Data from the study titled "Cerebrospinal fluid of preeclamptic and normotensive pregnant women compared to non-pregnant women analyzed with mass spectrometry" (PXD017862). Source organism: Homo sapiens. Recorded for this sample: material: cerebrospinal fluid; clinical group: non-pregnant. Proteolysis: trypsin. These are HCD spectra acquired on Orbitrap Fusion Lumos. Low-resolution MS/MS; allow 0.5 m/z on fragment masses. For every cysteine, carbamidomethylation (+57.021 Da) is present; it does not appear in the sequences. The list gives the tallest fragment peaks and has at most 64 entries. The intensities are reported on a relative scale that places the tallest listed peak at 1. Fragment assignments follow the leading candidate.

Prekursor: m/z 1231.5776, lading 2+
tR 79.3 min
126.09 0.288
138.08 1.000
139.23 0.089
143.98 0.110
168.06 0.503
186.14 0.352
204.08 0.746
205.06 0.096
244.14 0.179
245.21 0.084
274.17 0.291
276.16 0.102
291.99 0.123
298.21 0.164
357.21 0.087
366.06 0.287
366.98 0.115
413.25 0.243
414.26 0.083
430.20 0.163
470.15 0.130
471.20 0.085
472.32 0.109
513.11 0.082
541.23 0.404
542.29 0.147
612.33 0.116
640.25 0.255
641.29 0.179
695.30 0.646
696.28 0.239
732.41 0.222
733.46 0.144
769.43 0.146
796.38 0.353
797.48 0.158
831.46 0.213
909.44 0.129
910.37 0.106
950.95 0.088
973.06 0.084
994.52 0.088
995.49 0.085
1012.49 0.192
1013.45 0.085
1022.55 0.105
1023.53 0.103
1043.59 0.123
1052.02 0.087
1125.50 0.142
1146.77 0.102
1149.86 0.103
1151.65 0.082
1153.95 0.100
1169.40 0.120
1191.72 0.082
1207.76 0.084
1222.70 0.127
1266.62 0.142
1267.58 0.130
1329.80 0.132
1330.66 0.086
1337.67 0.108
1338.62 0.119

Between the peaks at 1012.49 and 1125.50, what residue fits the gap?
The distance between the peaks is 113.01, which fits the residue mass of leucine or isoleucine (L/I), 113.08.

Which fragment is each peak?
[(276.16, "y2"), (470.15, "y4"), (695.30, "y6"), (796.38, "y7"), (909.44, "y8"), (1022.55, "y9"), (1151.65, "y10"), (1266.62, "y11"), (1337.67, "y12"), (298.21, "b2"), (541.23, "b4"), (640.25, "b5"), (769.43, "b6"), (1012.49, "b8"), (1125.50, "b9"), (994.52, "b8-H2O"), (513.11, "a4"), (612.33, "a5"), (413.25, "y3 or b3"), (1222.70, "precursor-H2O²⁺"), (542.29, "b4 13C"), (696.28, "y6 13C"), (797.48, "y7 13C"), (1013.45, "b8 13C"), (1267.58, "y11 13C")]

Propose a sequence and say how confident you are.
[Gln->pyro-Glu]-QWDQVEQDLADELITPQGHEK, 0.99

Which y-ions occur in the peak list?
y2, y4, y6, y7, y8, y9, y10, y11 and y12.

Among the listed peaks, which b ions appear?
b2, b4, b5, b6, b8 and b9.

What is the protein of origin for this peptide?
N-acetylglucosamine-1-phosphotransferase subunit gamma (GNPTG, Q9UJJ9), residues 187 to 207.